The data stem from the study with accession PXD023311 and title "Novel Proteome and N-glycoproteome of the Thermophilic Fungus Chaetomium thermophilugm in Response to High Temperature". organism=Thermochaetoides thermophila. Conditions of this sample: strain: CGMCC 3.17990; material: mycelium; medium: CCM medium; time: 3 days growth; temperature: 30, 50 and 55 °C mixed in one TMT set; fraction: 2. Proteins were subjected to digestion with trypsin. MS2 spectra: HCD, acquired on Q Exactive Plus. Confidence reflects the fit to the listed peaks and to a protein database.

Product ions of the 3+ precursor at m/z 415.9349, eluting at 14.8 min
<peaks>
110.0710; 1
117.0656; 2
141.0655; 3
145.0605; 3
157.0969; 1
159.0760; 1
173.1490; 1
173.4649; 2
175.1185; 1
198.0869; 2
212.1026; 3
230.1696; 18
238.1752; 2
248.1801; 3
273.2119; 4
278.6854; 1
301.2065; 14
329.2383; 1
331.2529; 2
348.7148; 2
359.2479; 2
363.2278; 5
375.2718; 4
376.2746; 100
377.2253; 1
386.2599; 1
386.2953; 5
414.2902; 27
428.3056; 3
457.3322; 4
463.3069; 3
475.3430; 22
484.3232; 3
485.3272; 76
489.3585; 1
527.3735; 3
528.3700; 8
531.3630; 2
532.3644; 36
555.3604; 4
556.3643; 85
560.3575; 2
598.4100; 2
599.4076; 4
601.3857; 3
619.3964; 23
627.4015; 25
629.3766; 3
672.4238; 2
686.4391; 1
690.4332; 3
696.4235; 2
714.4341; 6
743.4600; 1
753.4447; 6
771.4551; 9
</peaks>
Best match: [+229.1629]-AIAAASGVK[+229.1629]
Confidence in the match: 0.99
Also possible: none
Modifications: a TMT 6/10/11-plex tag on the N-terminus and a TMT 6/10/11-plex tag on K9; Formula: C50[13C]8H102N12[15N]2O15; Calculated monoisotopic mass: 1244.7858 Da; Precursor mass error: -2.4 ppm; Bond coverage: 8 of 8; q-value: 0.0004; Species: Chaetomium thermophilum; Order taken from the database: none
Peaks accounted for: 117.0656 -> internal-SG-CO, 141.0655 -> internal-AS-H2O, 145.0605 -> internal-SG, 157.0969 -> internal-GV, 159.0760 -> internal-AS, 230.1696 -> intact tag, 238.1752 -> y2 2+, 273.2119 -> a1, 301.2065 -> b1, 359.2479 -> y1-NH3, 376.2746 -> y1, 386.2953 -> a2, 414.2902 -> b2, 457.3322 -> a3, 475.3430 -> y2, 485.3272 -> b3, 528.3700 -> a4, 532.3644 -> y3, 556.3643 -> b4, 599.4076 -> a5, 601.3857 -> y4-H2O, 619.3964 -> y4, 627.4015 -> b5, 672.4238 -> y5-H2O, 686.4391 -> a6, 690.4332 -> y5, 696.4235 -> b6-H2O, 714.4341 -> b6, 743.4600 -> y6-H2O, 753.4447 -> b7-H2O, 771.4551 -> b7